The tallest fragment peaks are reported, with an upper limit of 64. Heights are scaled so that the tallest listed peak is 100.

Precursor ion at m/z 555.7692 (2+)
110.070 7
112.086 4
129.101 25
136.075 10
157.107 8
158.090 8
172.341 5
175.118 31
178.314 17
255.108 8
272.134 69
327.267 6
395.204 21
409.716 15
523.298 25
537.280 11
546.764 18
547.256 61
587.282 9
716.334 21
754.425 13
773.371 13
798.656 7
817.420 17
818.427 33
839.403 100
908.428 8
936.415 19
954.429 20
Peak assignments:
175.118 → y1 +R
395.204 → y3 +GY
839.403 → y7
954.429 → y8 +D
272.134 → b2 +RD
587.282 → b5 +PAF
716.334 → b6 +E
936.415 → b8 +GY
157.107 → y1-H2O
158.090 → y1-NH3
255.108 → b2-NH3
908.428 → a8
546.764 → parent-H2O++
547.256 → parent-NH3++
112.086 → imm. R-NH3
136.075 → imm. Y
Match: RDPAFEGYR
Certainty: secure, 99%
PTMs: none
Elemental formula: C49H71N15O15
Precursor error: -1.4 ppm
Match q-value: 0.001
Measured neutral mass: 1109.524 Da
Stretches of unproven order: P3-F5, G7-Y8

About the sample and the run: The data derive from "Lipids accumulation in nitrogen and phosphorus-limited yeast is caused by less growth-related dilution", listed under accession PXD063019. The study's record names Yarrowia lipolytica and Rhodotorula toruloides. The sample: strain: IFO0880; material: cells; method: label-free data-dependent acquisition, Orbitrap Fusion Lumos. Protein cleavage by trypsin. The data were collected using HCD fragmentation.